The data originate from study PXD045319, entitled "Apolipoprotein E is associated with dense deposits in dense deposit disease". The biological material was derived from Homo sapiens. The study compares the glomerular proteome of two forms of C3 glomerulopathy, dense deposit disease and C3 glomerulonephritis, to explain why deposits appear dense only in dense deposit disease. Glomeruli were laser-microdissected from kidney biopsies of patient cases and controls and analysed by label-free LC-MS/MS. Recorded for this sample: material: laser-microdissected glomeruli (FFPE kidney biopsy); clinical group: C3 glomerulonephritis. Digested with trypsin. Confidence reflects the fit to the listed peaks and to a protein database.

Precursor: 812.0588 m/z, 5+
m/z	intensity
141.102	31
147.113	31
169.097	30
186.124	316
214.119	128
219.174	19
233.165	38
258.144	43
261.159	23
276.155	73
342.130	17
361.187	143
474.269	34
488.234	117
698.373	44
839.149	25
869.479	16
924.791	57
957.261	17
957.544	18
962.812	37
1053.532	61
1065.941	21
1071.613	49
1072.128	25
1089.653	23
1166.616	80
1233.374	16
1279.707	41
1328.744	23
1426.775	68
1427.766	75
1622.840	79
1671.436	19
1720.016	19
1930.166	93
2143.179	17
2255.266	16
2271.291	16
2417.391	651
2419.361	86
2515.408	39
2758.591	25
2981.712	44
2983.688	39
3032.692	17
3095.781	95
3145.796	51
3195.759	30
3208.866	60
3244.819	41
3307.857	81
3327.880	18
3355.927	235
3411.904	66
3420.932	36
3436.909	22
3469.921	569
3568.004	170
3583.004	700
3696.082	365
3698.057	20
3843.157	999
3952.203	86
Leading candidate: NVFIIGATNRPDIIDPAILRPGRLDQLIYIPLPDEK
Confidence in the match: 90%
Formula: C186H303N49O52
Theoretical neutral mass: 4055.2572 Da
Precursor error: +0.1 ppm
Share of listed intensity explained: 69%
Bonds covered: 12 of 35
Organism: Homo sapiens
Order taken from the database: N1-V2, G6-A7, T8-D12, I13-D15, P16-D25, Q26-I30, P31-L32, P33-D34
Peak identities:
141.102	31	PA-CO internal
147.113	31	y1
169.097	30	PA internal
186.124	316	a2
214.119	128	b2
219.174	19	unknown
233.165	38	FI-CO internal
258.144	43	y2-H2O
261.159	23	FI internal
276.155	73	y2
342.130	17	PDE internal
361.187	143	b3
474.269	34	b4
488.234	117	y4
698.373	44	y6
839.149	25	unknown
869.479	16	unknown
924.791	57	unknown
957.261	17	unknown
957.544	18	unknown
962.812	37	unknown
1053.532	61	unknown
1065.941	21	unknown
1071.613	49	unknown
1072.128	25	unknown
1089.653	23	unknown
1166.616	80	unknown
1233.374	16	unknown
1279.707	41	unknown
1328.744	23	y11
1426.775	68	unknown
1427.766	75	unknown
1622.840	79	b15-NH3
1671.436	19	y29^2+
1720.016	19	unknown
1930.166	93	unknown
2143.179	17	unknown
2255.266	16	unknown
2271.291	16	unknown
2417.391	651	y21
2419.361	86	unknown
2515.408	39	y22-NH3
2758.591	25	y24
2981.712	44	unknown
2983.688	39	unknown
3032.692	17	unknown
3095.781	95	unknown
3145.796	51	unknown
3195.759	30	unknown
3208.866	60	unknown
3244.819	41	unknown
3307.857	81	unknown
3327.880	18	unknown
3355.927	235	unknown
3411.904	66	unknown
3420.932	36	unknown
3436.909	22	unknown
3469.921	569	y31
3568.004	170	unknown
3583.004	700	y32
3696.082	365	y33
3698.057	20	unknown
3843.157	999	y34
3952.203	86	unknown